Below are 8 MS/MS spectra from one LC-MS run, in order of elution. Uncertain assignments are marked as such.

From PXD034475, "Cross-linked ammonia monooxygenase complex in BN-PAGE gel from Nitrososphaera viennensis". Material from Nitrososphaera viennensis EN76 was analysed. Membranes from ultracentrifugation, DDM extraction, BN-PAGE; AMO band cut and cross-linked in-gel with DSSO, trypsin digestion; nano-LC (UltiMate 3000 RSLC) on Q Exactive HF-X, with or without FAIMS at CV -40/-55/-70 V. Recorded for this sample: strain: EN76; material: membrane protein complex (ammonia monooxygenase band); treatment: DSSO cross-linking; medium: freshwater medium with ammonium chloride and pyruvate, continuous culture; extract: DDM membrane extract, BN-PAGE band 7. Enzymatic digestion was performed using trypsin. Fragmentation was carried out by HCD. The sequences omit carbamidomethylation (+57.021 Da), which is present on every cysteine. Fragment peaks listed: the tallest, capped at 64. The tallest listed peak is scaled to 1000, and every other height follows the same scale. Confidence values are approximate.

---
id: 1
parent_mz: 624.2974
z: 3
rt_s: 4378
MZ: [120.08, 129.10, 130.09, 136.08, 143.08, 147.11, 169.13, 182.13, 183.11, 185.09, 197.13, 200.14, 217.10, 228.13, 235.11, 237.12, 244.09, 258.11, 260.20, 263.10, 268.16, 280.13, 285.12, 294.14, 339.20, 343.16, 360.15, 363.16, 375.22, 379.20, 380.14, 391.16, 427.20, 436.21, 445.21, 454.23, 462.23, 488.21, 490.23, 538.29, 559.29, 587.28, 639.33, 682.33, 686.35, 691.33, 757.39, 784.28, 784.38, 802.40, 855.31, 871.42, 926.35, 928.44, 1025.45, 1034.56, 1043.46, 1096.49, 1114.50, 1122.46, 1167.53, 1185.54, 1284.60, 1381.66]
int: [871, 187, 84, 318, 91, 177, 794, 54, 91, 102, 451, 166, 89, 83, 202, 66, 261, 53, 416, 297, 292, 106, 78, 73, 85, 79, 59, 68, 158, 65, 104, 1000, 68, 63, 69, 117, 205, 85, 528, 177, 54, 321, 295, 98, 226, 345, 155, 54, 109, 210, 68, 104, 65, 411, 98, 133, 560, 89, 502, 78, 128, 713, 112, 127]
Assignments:
- Imm-F, 120.08
- y1-H2O, 129.10
- y1-NH3, 130.09
- Imm-Y, 136.08
- int(AA), 143.08
- y1, 147.11
- int(VP-CO), 169.13
- int(VP), 197.13
- int(QV-CO), 200.14
- int(QV), 228.13
- a2, 235.11
- int(DQ), 244.09
- int(AAD), 258.11
- y2, 260.20
- b2, 263.10
- int(PVA), 268.16
- int(PVAA), 339.20
- int(DQV), 343.16
- a3, 363.16
- y3, 375.22
- int(TYD), 380.14
- b3, 391.16
- y7²⁺, 436.21
- int(PVAAD), 454.23
- a4, 462.23
- b4, 490.23
- y4, 538.29
- a5, 559.29
- b5, 587.28
- y5, 639.33
- y13-H2O²⁺, 682.33
- b6, 686.35
- y13²⁺, 691.33
- b7, 757.39
- y6-H2O, 784.38
- y6, 802.40
- y7, 871.42
- y8, 928.44
- y9-H2O, 1025.45
- y9, 1043.46
- y10-H2O, 1096.49
- y10, 1114.50
- y11-H2O, 1167.53
- y11, 1185.54
- y12, 1284.60
- y13, 1381.66
Peptide: FDQVPVAADGS(-h2o)YTYDLK
Confidence in the match: 0.90
Chemical formula: C86H123N19O28; Protein match: PEFG-CTERM sorting domain-containing protein (NVIE_013530, A0A060HPV9)

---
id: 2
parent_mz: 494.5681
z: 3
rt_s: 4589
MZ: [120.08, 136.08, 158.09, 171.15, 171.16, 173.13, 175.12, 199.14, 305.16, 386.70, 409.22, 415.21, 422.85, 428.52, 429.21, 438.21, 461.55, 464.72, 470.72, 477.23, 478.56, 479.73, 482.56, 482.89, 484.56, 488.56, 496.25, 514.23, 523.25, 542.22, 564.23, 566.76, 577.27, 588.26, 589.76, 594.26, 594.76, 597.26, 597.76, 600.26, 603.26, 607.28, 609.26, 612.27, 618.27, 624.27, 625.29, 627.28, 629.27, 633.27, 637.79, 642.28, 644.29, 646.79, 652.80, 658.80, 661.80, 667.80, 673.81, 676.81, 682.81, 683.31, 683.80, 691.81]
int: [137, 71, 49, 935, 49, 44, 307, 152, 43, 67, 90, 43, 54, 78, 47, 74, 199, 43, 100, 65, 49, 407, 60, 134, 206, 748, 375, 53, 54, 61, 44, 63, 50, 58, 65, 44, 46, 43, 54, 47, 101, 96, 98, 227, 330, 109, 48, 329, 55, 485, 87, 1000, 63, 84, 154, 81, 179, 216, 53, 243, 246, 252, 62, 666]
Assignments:
- Imm-F, 120.08
- Imm-Y, 136.08
- y1-NH3, 158.09
- a2, 171.15
- y1, 175.12
- b2, 199.14
- y2-NH3, 305.16
- y3, 409.22
- y11³⁺, 428.52
- y12³⁺, 461.55
- precursor-H2O³⁺, 488.56
- y4, 496.25
- y9²⁺, 542.22
- y10-H2O²⁺, 589.76
- y11-H2O²⁺, 633.27
- y11²⁺, 642.28
- y12-H2O²⁺, 682.81
- y12-H2O²⁺ M+1, 683.31
- y12²⁺, 691.81
Peptide: VVSIYSLGESSFR, carrying a calcium ion in place of two protons (+37.947 Da) at an undetermined site
Confidence in the match: 0.90
Protein match: Uncharacterized protein (NVIE_001500, A0A060HFG1)

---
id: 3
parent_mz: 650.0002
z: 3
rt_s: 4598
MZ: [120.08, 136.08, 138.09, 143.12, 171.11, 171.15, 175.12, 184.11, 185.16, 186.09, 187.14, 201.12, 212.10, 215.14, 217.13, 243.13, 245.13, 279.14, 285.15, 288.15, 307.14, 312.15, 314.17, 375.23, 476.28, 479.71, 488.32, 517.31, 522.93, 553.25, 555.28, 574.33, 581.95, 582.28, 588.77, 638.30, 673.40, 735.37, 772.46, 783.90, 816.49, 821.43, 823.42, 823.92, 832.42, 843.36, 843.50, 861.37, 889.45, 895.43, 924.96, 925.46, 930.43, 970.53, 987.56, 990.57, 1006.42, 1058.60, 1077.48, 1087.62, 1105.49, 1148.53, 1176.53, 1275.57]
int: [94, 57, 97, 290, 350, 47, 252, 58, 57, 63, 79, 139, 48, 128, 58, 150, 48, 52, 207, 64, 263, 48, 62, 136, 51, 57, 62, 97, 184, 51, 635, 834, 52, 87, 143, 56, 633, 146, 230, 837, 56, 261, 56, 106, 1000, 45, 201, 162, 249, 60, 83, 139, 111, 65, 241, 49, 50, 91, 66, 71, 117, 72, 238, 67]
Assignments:
- Imm-F, 120.08
- a2, 143.12
- b2, 171.11
- y1, 175.12
- int(NP-CO), 184.11
- int(AN), 186.09
- int(TL-CO), 187.14
- int(NP), 212.10
- int(TL), 215.14
- int(PF-CO), 217.13
- int(PF), 245.13
- b3, 285.15
- y4, 517.31
- y16³⁺, 555.28
- y5, 574.33
- y6, 673.40
- y14²⁺, 735.37
- y7, 772.46
- y15²⁺, 783.90
- y16-H2O²⁺, 823.42
- y16-NH3²⁺, 823.92
- y16²⁺, 832.42
- b9-H2O, 843.36
- y8, 843.50
- b9, 861.37
- y17²⁺, 889.45
- y18²⁺, 924.96
- y18²⁺ M+1, 925.46
- y9, 990.57
- y10, 1087.62
- b11, 1105.49
- a12, 1148.53
- b12, 1176.53
Peptide: VANPPGDSTPFAVVGQTLR plus a sodium ion in place of a proton (+21.982 Da), site not determined
Confidence in the match: 0.90
Protein match: ABC efflux transporter, FtsX-domain permease protein (NVIE_028560, A0A060HPR4)

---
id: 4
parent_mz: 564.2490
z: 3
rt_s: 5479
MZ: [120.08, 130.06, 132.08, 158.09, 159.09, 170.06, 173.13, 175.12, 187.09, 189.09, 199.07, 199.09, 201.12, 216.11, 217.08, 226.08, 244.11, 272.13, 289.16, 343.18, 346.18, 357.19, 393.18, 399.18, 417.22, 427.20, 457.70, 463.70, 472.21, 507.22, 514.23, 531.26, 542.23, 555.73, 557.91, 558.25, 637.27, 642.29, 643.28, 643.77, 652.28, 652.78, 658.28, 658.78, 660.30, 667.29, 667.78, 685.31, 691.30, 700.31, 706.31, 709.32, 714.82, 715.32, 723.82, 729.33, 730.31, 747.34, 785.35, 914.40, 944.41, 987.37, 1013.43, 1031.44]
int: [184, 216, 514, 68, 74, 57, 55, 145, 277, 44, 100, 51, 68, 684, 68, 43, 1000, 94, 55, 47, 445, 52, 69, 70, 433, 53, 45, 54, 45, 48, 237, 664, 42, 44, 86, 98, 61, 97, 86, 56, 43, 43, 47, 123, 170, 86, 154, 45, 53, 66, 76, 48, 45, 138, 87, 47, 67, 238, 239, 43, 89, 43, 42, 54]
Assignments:
- Imm-F, 120.08
- y1-NH3, 158.09
- Imm-W, 159.09
- int(LS-CO), 173.13
- y1, 175.12
- int(SE-CO), 189.09
- int(SE-H2O), 199.07
- int(LS), 201.12
- a2, 216.11
- int(SE), 217.08
- b2, 244.11
- y2-NH3, 272.13
- y2, 289.16
- y3, 346.18
- b3, 357.19
- y4, 417.22
- y5-NH3, 514.23
- y5, 531.26
- precursor-H2O³⁺, 558.25
- y6-H2O, 642.29
- y6-NH3, 643.28
- y12-H2O²⁺, 658.78
- y6, 660.30
- y12²⁺, 667.78
- y13-H2O²⁺, 715.32
- y7-H2O, 729.33
- y7-NH3, 730.31
- y7, 747.34
- b8, 944.41
- y9, 987.37
- b9-H2O, 1013.43
- b9, 1031.44
Peptide: GWLSLFSESENAGNR, carrying an aluminium ion in place of three protons (+23.958 Da) at an undetermined site
Confidence in the match: 0.90
Protein match: Ammonia monooxygenase subunit B (amoB, A0A060HVN7)

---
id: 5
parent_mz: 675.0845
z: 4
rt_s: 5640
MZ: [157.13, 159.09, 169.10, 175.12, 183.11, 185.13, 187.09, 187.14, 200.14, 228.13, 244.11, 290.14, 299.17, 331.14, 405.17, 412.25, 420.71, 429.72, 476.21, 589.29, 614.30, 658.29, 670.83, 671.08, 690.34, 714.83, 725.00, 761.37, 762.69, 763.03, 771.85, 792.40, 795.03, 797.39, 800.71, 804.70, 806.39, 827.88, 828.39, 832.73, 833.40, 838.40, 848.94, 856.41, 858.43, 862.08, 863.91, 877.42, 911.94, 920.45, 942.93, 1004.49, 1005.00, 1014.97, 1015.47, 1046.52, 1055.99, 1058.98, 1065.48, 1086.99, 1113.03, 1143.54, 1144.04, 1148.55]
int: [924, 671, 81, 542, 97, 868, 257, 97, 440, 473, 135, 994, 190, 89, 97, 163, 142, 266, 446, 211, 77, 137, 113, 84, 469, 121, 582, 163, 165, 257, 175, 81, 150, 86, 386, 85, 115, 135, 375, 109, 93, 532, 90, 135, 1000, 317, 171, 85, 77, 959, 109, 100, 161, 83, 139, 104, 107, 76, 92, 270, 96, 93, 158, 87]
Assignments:
- a2, 157.13
- int(PA), 169.10
- y1, 175.12
- b2, 185.13
- int(IN-CO), 200.14
- int(IN), 228.13
- y2, 290.14
- int(AIN), 299.17
- y3, 405.17
- b4, 412.25
- y8-H2O²⁺, 420.71
- y8²⁺, 429.72
- y4, 476.21
- y5, 589.29
- precursor-NH3⁴⁺, 670.83
- precursor-NH3⁴⁺ M+1, 671.08
- y6, 690.34
- y7, 761.37
- y16²⁺, 827.88
- y8, 858.43
- y17²⁺, 877.42
- y20²⁺, 1014.97
- y20²⁺ M+1, 1015.47
- y22²⁺, 1086.99
- y23²⁺, 1143.54
- y23²⁺ M+1, 1144.04
Peptide: IAINLGSSSTVGATSITLDPATIADDR, carrying a calcium ion in place of two protons (+37.947 Da) at an undetermined site
Confidence in the match: 0.90
Protein match: Uncharacterized protein (NVIE_016740, A0A060HS03)

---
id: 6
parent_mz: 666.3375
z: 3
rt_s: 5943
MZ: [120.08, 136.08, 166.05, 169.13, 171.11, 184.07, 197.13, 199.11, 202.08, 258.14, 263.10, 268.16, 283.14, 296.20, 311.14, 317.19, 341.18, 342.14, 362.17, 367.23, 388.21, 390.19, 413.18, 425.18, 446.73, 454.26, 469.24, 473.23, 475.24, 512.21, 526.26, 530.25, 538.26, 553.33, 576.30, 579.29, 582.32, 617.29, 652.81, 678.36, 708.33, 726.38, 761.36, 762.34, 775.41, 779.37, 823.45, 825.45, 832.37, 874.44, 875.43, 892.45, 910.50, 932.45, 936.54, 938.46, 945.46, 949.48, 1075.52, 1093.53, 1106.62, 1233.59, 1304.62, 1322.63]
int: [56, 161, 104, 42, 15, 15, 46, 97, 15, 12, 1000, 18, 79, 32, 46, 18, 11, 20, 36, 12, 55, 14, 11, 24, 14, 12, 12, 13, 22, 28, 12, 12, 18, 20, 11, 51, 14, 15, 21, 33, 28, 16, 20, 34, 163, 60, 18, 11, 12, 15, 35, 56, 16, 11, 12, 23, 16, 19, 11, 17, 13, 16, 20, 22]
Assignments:
- Imm-F, 120.08
- Imm-Y, 136.08
- y1, 166.05
- int(PV-CO), 169.13
- int(VA), 171.11
- int(NS-H2O), 184.07
- int(PV), 197.13
- y2-CH4SO, 199.11
- int(NS), 202.08
- int(LGS), 258.14
- y2, 263.10
- int(PVA), 268.16
- a2, 283.14
- b2, 311.14
- y3, 362.17
- b3, 425.18
- b4, 512.21
- y5, 576.30
- b6, 708.33
- b7-H2O, 761.36
- b7-NH3, 762.34
- b7, 779.37
- b8-H2O, 874.44
- b8-NH3, 875.43
- b8, 892.45
- b9-NH3, 932.45
- b9, 949.48
- b11-H2O, 1075.52
- b11, 1093.53
- b13-H2O, 1233.59
- b14-H2O, 1304.62
- b14, 1322.63
Peptide: FYNSPVALGSGASAVLTVPM(ox)
Confidence in the match: 0.99
Chemical formula: C90H141N21O28S; Protein match: Ammonia-monooxygenase subunit A (amoA, F4N9Y5)

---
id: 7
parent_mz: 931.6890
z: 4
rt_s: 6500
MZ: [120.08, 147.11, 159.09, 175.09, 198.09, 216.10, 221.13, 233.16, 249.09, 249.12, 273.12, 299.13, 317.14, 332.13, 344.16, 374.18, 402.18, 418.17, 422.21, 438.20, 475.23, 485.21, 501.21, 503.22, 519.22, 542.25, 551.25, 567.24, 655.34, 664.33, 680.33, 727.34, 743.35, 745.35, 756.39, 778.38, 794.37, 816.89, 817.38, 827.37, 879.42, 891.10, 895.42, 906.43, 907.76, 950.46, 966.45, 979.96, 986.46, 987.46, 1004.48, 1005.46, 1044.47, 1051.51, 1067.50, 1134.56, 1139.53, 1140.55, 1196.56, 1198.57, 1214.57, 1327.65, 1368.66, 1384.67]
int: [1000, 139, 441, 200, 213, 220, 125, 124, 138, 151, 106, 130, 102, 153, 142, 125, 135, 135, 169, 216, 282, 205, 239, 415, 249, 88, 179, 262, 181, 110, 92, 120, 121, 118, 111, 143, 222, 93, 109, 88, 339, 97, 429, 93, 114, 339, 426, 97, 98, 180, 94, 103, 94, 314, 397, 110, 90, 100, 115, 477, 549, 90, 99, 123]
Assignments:
- Imm-F, 120.08
- y1, 147.11
- Imm-W, 159.09
- b3-H2O, 198.09
- b3, 216.10
- int(TF-CO), 221.13
- int(TM(ox)), 249.09
- int(TF), 249.12
- int(TGN), 273.12
- int(TGNA), 344.16
- a4, 374.18
- b4, 402.18
- y3, 438.20
- a5, 475.23
- b5-H2O, 485.21
- b5, 503.22
- int(PTTGNA), 542.25
- y4, 567.24
- y11²⁺, 664.33
- y5, 680.33
- y6, 794.37
- y7, 895.42
- y17-NH3²⁺, 906.43
- y8, 966.45
- b11, 1044.47
- y9, 1067.50
- b12-H2O, 1139.53
- y10-H2O, 1196.56
- y10, 1214.57
- y11, 1327.65
- y12, 1384.67
Peptide: GSAWTPTTGNAITM(ox)TFIETGANTGIFTATNIEM(diox)QK
Confidence in the match: 0.40

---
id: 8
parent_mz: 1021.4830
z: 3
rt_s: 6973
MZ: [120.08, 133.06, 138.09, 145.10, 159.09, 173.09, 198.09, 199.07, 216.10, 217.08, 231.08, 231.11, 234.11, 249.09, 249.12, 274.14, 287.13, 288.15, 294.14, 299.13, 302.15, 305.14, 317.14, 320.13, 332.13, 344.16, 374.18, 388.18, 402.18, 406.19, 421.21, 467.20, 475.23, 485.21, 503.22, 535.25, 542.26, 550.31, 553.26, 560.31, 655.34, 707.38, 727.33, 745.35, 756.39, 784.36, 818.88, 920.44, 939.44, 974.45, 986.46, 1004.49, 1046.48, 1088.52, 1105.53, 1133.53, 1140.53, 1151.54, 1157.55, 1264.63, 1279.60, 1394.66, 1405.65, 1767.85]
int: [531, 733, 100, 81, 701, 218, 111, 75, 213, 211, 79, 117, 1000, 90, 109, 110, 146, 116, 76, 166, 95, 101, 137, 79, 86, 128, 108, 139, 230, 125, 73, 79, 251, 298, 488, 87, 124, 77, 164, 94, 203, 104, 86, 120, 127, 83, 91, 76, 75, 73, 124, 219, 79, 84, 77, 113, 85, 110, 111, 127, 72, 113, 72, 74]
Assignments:
- Imm-F, 120.08
- y1, 133.06
- int(TA-CO), 145.10
- Imm-W, 159.09
- int(TA), 173.09
- b3-H2O, 198.09
- b3, 216.10
- y2-NH3, 217.08
- int(TM(ox)-H2O), 231.08
- int(TF-H2O), 231.11
- y2, 234.11
- int(TM(ox)), 249.09
- int(TF), 249.12
- int(TAT), 274.14
- y3-H2O, 287.13
- y3, 305.14
- int(TGNA), 344.16
- a4, 374.18
- y4-H2O, 388.18
- b4, 402.18
- y4, 406.19
- int(FTAT), 421.21
- a5, 475.23
- b5-H2O, 485.21
- b5, 503.22
- y5-H2O, 535.25
- int(PTTGNA), 542.26
- y5, 553.26
- b8-H2O, 784.36
- y9-H2O, 920.44
- b12-NH3, 1140.53
- b12, 1157.55
Peptide: GSAWTPTTGNAITM(ox)TFIETGANTGIFTATN
Confidence in the match: 0.90
Chemical formula: C133H204N34O47S; Protein match: Uncharacterized protein (NVIE_016740, A0A060HS03)